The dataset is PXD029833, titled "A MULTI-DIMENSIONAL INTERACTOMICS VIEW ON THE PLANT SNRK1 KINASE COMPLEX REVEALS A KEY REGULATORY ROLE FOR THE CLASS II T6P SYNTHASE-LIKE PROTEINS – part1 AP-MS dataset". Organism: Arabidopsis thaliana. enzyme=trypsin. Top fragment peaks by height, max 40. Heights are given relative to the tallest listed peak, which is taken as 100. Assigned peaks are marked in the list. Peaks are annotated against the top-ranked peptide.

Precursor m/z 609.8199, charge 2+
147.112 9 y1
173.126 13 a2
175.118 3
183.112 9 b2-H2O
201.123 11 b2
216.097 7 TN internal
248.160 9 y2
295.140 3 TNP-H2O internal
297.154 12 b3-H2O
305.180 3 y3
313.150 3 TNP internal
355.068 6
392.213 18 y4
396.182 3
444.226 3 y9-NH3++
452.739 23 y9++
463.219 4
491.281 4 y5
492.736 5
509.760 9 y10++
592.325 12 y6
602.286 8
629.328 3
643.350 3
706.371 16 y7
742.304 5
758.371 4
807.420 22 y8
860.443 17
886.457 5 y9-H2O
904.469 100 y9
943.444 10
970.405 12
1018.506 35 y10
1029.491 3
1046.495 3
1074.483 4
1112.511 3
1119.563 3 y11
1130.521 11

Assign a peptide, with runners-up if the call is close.
VTNPTNTVSGTK
Conf.: 99%

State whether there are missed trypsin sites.
Missed sites: 0.

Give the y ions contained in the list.
y1, y2, y3, y4, y5, y6, y7, y8, y9, y10 and y11.